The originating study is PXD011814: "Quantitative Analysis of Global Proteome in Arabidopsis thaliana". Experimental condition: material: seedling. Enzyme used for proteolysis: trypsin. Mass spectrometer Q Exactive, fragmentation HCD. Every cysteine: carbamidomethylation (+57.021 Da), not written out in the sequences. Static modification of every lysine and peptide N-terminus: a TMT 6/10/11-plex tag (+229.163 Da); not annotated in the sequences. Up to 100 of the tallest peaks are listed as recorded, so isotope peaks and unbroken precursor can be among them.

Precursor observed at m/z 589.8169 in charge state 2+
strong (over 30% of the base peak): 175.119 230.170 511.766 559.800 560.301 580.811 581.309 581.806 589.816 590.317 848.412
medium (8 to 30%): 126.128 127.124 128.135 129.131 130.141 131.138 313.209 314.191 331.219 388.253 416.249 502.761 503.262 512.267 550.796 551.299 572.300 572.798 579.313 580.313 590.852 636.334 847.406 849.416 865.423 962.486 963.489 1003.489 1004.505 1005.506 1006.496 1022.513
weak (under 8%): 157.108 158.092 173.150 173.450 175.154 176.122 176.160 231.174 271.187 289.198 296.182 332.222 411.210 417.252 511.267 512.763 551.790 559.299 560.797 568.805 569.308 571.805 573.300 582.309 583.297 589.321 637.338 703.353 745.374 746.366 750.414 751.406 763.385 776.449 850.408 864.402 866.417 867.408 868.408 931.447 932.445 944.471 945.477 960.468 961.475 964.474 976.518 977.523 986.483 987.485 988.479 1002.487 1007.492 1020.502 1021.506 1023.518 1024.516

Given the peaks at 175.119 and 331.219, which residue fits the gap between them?
The interval measures 156.100 and matches arginine (R), residue mass 156.101.

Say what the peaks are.
581.31 [precursor-NH3++], 175.12 [y(1)+], 580.81 [precursor-H2O++], 589.82 [precursor++], 590.32 [precursor++ iso1], 848.41 [b(5)+], 581.81 [precursor-NH3++ iso1], 230.17 [intact tag], 849.42 [b(5)+ iso1], 331.22 [y(2)+], 416.25 [b(1)+], 130.14 [tag reporter], 128.14 [tag reporter], 131.14 [tag reporter], 126.13 [tag reporter], 127.12 [tag reporter], 129.13 [tag reporter], 579.31 [b(2)+], 502.76 [b(6)++], 636.33 [b(3)+], 313.21 [y(2)-H2O+], 580.31 [b(2)+ iso1], 503.26 [b(6)++ iso1], 314.19 [y(2)-NH3+], 388.25 [a(1)+], 987.49 [b(6)-NH3+], 582.31 [precursor-NH3++ iso2], 157.11 [y(1)-H2O+], 176.12 [y(1)+ iso1], 745.37 [y(6)-H2O+], 417.25 [b(1)+ iso1], 637.34 [b(3)+ iso1], 332.22 [y(2)+ iso1], 158.09 [y(1)-NH3+], 763.39 [y(6)+], 231.17 [intact tag iso1], 583.30 [y(5)-NH3+]

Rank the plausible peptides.
WYGPDRR (confidence 99%)

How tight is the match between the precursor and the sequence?
m/z (calc) = 589.8170; error = -0.2 ppm.